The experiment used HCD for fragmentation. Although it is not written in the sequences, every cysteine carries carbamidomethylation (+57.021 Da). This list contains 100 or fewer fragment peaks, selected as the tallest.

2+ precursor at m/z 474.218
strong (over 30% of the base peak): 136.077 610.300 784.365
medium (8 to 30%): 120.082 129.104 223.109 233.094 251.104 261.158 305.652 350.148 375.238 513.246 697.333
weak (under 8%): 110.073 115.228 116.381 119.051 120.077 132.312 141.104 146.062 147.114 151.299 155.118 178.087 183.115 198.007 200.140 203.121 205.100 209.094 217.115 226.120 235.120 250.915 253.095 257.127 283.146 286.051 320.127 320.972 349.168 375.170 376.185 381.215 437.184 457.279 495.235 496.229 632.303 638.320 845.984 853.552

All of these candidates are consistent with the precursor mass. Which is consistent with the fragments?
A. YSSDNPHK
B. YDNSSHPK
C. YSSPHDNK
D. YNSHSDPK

The peptide is YSSPHDNK (C). Series b and y, matched ions: 7 for A, 2 for B, 11 for C and 2 for D.

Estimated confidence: 0.99
Identified fragments: {"136.077": "immonium Y", "784.365": "y7", "610.300": "y5", "223.109": "a2", "513.246": "y4", "697.333": "y6", "233.094": "b2-H2O", "261.158": "y2", "350.148": "int. PHD", "305.652": "y5^2+", "129.104": "y1-H2O", "251.104": "b2", "349.168": "y6^2+", "376.185": "y3", "253.095": "int. HD", "257.127": "y4^2+", "320.127": "b3-H2O", "235.120": "int. PH", "437.184": "int. SPHD", "147.114": "y1", "495.235": "y4-H2O", "110.073": "immonium H"}